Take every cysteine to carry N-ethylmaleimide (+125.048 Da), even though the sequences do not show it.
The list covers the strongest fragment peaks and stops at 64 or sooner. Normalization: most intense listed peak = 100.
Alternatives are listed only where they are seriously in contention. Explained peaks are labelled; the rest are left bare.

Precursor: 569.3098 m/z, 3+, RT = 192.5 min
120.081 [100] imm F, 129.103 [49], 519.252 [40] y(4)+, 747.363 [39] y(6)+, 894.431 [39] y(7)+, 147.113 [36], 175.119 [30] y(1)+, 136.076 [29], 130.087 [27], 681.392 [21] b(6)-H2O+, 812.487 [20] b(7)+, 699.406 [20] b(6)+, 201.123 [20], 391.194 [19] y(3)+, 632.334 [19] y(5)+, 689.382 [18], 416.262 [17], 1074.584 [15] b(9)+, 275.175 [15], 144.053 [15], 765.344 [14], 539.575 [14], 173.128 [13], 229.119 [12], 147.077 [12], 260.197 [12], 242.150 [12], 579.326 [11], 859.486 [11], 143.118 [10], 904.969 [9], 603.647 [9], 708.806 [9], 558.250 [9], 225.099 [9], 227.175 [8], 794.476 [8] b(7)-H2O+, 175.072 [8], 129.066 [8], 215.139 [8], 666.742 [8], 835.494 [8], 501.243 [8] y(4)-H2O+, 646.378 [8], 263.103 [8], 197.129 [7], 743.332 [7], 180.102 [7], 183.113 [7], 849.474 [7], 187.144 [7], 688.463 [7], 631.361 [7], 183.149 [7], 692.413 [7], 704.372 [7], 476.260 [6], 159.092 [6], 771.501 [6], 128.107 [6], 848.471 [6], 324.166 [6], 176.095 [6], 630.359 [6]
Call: KLDLQTLFDIQTDR
Confidence: 99%
Close rivals: none
Mods: none; Molecular formula: C75H124N20O25; Error: +1.7 ppm; Matched intensity: 40%; Bond coverage: 7 of 13; Protein match: Midasin (Dmel\CG13185, A8DYB0); Location: 1396-1409; Measured neutral mass: 1704.908 Da; Order not shown by the fragments: K1-T6, T12-D13

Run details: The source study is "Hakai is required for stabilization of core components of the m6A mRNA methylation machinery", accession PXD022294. Sample source (organism): Drosophila melanogaster. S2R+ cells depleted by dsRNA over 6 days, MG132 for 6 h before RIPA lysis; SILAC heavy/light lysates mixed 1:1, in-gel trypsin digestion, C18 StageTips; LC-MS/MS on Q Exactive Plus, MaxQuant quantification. Conditions of this sample: strain: S2R+; material: cells; genotype: control knockdown (lacZ dsRNA). The protease here was trypsin. Fragmentation: HCD; instrument: Q Exactive Plus.